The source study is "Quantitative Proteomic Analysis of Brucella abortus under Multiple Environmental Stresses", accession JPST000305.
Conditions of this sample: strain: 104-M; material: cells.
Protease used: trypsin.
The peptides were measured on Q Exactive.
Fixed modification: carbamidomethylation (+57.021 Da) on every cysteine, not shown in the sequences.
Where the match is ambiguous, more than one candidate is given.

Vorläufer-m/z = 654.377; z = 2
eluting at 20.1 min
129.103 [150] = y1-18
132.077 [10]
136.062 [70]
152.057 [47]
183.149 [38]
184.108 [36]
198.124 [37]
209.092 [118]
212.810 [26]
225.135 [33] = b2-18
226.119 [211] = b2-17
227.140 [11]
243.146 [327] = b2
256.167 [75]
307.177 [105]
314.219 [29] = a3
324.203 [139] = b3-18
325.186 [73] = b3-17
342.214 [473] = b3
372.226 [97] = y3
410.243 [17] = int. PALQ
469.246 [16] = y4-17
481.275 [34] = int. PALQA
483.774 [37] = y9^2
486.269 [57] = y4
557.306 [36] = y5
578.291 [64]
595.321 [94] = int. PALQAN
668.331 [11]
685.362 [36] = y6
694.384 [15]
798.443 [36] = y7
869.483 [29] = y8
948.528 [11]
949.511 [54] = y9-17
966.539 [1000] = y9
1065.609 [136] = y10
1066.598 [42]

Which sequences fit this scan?
- NKVPALQANPQK	99%

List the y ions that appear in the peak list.
y3, y4, y5, y6, y7, y8, y9 and y10.

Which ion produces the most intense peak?
At m/z 966.539 the ion is y9, which denotes the last 9 residues (PALQANPQK), charge 1+.